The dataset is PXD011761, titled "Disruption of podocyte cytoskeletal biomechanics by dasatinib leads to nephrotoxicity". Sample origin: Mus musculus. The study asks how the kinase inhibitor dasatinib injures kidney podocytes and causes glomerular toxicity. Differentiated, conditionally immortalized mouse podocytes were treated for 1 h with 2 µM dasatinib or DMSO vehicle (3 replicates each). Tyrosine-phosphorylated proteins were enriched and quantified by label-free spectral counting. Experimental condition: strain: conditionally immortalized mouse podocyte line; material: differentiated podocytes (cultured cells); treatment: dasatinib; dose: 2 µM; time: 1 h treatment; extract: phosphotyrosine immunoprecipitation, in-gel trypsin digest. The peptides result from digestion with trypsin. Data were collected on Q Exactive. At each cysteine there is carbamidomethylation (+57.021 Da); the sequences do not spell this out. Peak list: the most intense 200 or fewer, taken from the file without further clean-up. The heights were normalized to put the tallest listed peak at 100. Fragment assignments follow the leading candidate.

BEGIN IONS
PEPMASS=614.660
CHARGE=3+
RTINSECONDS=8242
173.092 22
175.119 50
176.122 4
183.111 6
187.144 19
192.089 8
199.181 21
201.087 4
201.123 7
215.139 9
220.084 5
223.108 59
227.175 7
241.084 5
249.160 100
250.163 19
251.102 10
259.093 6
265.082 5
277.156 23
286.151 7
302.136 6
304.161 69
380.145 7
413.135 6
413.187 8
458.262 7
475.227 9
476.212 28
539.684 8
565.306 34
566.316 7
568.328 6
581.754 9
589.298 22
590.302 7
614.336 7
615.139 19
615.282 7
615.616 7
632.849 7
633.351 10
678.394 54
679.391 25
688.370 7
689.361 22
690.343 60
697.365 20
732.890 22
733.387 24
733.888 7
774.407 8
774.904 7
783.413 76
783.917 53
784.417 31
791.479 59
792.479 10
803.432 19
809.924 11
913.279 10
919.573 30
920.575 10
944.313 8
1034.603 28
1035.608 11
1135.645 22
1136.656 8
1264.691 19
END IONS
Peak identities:
  175.12 y1 +R
  565.31 y4 +NYL
  678.39 y5 +I
  791.48 y6 +I
  919.57 y7 +K
  1034.60 y8 +D
  1135.65 y9 +T
  568.33 y9^2
  1264.69 y10 +E
  632.85 y10^2
  697.37 y11^2 +E
  732.89 y12^2 +A
  783.41 y13^2 +T
  277.16 b2 +YL
  688.37 y11-H2O^2
  774.41 y13-H2O^2
  249.16 a2
  173.09 TA internal
  187.14 LT-CO internal
  199.18 II-CO internal
  201.09 AE internal
  215.14 LT internal
  227.18 II internal
  241.08 EE-H2O internal
  259.09 EE internal
  302.14 TAE internal
  458.26 TDKI internal
  176.12 y1 13C
  250.16 a2 13C
  633.35 y10^2 13C
  733.39 y12^2 13C
  733.89 y12^2 13C2
  774.90 y13-H2O^2 13C
  783.92 y13^2 13C
  784.42 y13^2 13C2
  792.48 y6 13C
  920.58 y7 13C
  1035.61 y8 13C
  1136.66 y9 13C
Suggested sequence: YLTAEETDKIINYLR (firm, 99%)
Mods: none | Theoretical neutral mass: 1840.9571 Da | Matched intensity: 64% | Bonds covered: 11 of 14 | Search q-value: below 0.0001 | Source protein: Nuclear receptor coactivator 5 (Ncoa5, Q91W39) | Position in protein: 354-368 | Measured neutral mass: 1840.958 Da